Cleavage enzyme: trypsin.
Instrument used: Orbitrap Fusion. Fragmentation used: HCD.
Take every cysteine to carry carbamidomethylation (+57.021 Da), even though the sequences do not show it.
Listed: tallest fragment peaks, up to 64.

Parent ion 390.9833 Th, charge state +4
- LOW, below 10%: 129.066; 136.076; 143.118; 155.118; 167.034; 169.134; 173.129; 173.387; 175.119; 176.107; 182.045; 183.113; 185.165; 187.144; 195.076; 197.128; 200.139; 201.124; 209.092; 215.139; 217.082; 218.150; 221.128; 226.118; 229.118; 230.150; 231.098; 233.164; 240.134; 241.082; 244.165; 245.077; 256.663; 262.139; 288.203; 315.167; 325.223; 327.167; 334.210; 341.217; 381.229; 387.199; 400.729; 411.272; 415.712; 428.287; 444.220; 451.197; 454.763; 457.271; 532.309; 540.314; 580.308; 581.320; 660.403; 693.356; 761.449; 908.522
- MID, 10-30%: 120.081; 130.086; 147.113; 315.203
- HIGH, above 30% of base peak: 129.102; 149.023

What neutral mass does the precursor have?
Take the m/z, subtract 1.00728, multiply what remains by 4, and you get 1559.904 Da.

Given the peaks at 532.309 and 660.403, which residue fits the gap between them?
Observed difference: 128.094. Matching residue: lysine (K). Residue mass: 128.095.

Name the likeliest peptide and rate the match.
TNKPVIFTKSNLAK [high, 99%]

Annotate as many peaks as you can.
immonium F (120.081) | y1-H2O (129.102) | y1-NH3 (130.086) | y1 (147.113) | y2-H2O (200.139) | y2-NH3 (201.124) | y2 (218.150) | b4++ (221.128) | int(SNL) (315.167) | int(KPV) (325.223) | b3-NH3 (327.167) | y7++ (381.229) | y8++ (454.763) | y5 (532.309) | b5 (540.314) | y6 (660.403) | y7 (761.449) | y8 (908.522)

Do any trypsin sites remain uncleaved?
Yes, 1: after K9.